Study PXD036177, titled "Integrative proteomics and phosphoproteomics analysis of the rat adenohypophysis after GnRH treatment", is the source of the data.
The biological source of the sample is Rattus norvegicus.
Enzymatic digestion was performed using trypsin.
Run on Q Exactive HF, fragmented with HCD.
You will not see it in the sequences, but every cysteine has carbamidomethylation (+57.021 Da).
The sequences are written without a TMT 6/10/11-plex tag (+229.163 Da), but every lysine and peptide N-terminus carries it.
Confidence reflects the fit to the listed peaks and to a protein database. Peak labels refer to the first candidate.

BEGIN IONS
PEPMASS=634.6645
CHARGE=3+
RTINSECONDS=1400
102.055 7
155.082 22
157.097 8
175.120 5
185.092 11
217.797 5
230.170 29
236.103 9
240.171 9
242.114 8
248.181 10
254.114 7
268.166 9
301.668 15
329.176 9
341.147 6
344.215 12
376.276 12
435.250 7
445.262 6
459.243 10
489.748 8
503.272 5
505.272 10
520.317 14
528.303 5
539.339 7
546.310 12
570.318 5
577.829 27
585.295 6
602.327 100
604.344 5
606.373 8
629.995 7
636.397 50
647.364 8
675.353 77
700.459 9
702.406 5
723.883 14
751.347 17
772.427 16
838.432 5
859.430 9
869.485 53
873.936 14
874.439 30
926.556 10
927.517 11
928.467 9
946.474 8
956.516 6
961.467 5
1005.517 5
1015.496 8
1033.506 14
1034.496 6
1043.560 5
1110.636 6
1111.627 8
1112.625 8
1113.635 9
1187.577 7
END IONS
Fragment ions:
175.120 → y1
505.272 → y5
602.327 → y6
301.668 → y6 2+
772.427 → y8
869.485 → y9
435.250 → y9 2+
956.516 → y10
1043.560 → y11
445.262 → b2
546.310 → b3
675.353 → b4
859.430 → b6
946.474 → b7
1033.506 → b8
1187.577 → b10
585.295 → y6-NH3
528.303 → b3-H2O
928.467 → b7-H2O
1015.496 → b8-H2O
155.082 → PG internal
157.097 → GV internal
185.092 → PS internal
242.114 → SPG internal
268.166 → PGI internal
102.055 → Imm-E
230.170 → tag ion
Putative IDs:
#1 SQTEPSSSPGIPSGVSR (firm, 99%)
Modified residues: only the fixed ones
Chemical formula: C76[13C]4H133N22[15N]O30
Explained intensity: 54%
Bond coverage: 11 of 16
Protein's organism: Rattus norvegicus
Precursor neutral mass: 1900.972 Da